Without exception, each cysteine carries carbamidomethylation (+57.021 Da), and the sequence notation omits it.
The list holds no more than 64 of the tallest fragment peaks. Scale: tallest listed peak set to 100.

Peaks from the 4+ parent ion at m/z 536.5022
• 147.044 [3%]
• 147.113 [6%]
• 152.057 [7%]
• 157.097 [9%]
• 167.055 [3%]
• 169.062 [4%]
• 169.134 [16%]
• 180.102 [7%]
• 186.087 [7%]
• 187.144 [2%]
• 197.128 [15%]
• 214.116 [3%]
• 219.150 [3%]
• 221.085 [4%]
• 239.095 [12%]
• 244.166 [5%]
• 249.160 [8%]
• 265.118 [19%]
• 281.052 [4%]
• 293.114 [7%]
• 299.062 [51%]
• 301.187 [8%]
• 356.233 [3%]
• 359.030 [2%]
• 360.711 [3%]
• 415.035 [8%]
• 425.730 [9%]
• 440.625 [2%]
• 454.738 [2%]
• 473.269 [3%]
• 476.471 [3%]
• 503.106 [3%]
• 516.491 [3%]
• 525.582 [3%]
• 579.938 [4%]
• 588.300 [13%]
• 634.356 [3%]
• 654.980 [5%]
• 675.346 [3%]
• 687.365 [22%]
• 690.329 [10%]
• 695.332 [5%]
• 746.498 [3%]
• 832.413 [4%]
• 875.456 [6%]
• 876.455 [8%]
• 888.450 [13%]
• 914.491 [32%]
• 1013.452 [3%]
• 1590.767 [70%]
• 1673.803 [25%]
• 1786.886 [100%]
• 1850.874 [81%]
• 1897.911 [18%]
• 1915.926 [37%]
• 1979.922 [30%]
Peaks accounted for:
425.730: y6^2+
690.329: y10^2+
1590.767: y12
579.938: y13^3+
1850.874: y14
1979.922: y15
293.114: b2
1673.803: y13-CH4SO
1786.886: y14-CH4SO
1915.926: y15-CH4SO
265.118: a2
Sequences that fit:
* YELM[+15.9949]PNEERDRVEYQR - 90%
Elemental formula: C90H139N27O32S
Mass error: -0.2 ppm
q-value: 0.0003
Protein match: DUF4806 domain-containing protein (C28C12.12, Q95QT5)
Residues: 147-162
Taxon: Caenorhabditis elegans
Precursor neutral mass: 2141.980 Da

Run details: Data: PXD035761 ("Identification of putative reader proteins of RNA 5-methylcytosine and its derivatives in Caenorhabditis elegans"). Sample species: Caenorhabditis elegans. Recorded for this sample: material: whole worm lysate, RNA bait pulldown; time: gravid adult; medium: NGM plates with E. coli HB101. Enzyme used for proteolysis: trypsin. The mass spectrometer used for acquisition was Q Exactive. Fragment peaks have been charge-reduced to 1+ wherever their charge could be determined.